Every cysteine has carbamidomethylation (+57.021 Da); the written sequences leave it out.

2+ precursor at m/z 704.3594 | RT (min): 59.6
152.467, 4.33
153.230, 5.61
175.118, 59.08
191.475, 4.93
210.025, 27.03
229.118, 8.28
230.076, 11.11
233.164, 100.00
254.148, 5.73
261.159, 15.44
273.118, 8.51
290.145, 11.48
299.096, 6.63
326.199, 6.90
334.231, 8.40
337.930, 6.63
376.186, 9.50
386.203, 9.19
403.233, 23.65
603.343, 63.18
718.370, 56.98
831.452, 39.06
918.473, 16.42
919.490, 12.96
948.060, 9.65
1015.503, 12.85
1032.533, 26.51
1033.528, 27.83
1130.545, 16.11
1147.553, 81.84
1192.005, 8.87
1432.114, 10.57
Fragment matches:
| m/z | ion |
|---|---|
| 175.118 | y1 |
| 290.145 | y2 |
| 603.343 | y5 |
| 718.370 | y6 |
| 831.452 | y7 |
| 1032.533 | y9 |
| 1147.553 | y10 |
| 261.159 | b2 |
| 376.186 | b3 |
| 273.118 | y2-NH3 |
| 386.203 | y3-NH3 |
| 1015.503 | y9-NH3 |
| 233.164 | a2 |
| 229.118 | int(LD) |
| 230.076 | int(DN) |
| 1033.528 | y9 13C |
Candidate sequences:
1) FLDNSLDTVLN[Deamidated]R, 0.99
Mods: deamidation on N11
Monoisotopic mass: 1406.7042 Da
Precursor error: +0.1 ppm
Matched intensity: 76%
Precursor neutral mass: 1406.704 Da

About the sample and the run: Species of origin: Homo sapiens. Experimental condition: strain: HEK-293; material: cells; method: Q Exactive shotgun LC-MS/MS. enzyme=trypsin. Method used for fragmentation: HCD.